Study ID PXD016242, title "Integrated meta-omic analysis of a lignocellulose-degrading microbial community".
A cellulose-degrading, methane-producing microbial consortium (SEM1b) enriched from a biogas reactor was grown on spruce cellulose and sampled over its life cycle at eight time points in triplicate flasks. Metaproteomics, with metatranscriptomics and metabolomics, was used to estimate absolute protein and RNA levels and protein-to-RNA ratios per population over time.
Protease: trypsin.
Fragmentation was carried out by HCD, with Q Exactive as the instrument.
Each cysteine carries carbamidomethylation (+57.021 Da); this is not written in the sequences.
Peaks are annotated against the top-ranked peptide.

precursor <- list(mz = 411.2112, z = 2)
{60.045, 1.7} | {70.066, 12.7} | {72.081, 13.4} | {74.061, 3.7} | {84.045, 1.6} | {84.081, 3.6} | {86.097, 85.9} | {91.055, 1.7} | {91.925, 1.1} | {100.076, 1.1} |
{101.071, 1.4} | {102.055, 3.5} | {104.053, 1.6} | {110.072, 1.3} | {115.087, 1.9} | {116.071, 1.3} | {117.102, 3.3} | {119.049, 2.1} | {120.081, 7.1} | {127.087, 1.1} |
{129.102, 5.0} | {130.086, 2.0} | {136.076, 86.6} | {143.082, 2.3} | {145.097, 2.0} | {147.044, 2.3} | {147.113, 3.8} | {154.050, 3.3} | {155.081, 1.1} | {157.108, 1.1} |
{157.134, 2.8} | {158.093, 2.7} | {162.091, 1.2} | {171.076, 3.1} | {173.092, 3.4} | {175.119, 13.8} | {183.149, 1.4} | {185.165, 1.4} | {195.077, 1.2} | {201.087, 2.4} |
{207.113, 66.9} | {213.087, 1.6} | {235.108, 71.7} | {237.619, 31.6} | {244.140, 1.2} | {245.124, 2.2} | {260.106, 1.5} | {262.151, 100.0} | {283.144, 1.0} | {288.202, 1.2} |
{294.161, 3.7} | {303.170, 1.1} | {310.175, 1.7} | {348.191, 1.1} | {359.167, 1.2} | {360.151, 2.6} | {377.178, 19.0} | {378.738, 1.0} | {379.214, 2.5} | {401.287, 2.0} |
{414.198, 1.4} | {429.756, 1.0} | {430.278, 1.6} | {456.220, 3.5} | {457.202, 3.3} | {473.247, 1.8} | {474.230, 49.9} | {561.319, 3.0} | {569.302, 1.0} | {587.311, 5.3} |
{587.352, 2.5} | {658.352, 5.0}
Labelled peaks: 60.05 (imm. S), 70.07 (imm. P), 86.10 (imm. L/I), 136.08 (imm. Y), 157.11 (y1-H2O), 158.09 (y1-NH3), 175.12 (y1), 207.11 (a2), 213.09 (internal PN(deam)), 235.11 (b2), 237.62 (y4 2+), 244.14 (y2-H2O), 245.12 (y2-NH3), 262.15 (y2), 294.16 (y5 2+), 348.19 (b3), 359.17 (y3-H2O), 360.15 (y3-NH3), 377.18 (y3), 456.22 (y4-H2O), 457.20 (y4-NH3), 474.23 (y4), 569.30 (y5-H2O), 587.31 (y5), 658.35 (y6)
Ranked matches: {"YALPN(deam)SR": "99%"}
Molecular formula: C36H56N10O12
Error: -0.1 ppm
From protein: ATP-dependent Clp protease proteolytic subunit (clpP, F4LVU6)
Position in protein: 113-119
Observed mass: 820.408 Da
Order taken from the database: none